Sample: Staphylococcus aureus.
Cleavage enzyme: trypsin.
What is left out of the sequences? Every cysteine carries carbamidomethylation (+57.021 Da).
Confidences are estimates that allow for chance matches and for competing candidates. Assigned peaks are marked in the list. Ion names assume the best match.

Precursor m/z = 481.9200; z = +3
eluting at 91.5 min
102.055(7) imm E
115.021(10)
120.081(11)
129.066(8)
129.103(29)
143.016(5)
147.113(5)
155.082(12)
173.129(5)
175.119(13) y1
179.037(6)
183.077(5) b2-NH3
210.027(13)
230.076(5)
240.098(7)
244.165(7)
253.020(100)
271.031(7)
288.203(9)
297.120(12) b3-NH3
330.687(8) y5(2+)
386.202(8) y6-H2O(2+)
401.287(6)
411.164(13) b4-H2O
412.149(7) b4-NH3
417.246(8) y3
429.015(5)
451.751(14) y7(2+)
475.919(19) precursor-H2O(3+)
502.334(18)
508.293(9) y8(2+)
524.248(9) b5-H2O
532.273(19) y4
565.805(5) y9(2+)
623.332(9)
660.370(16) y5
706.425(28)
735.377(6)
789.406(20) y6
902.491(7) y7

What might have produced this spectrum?
QANDIIEKDLER
Chance of being right: 99%

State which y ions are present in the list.
y1, y3, y4, y5, y6, y7, y8 and y9.

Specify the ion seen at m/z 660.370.
The signal at m/z 660.370 is annotated y5: the last 5 residues (KDLER), charge 1+.

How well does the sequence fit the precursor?
The calculated m/z equals 481.9195; accordingly, the error equals +1.1 ppm.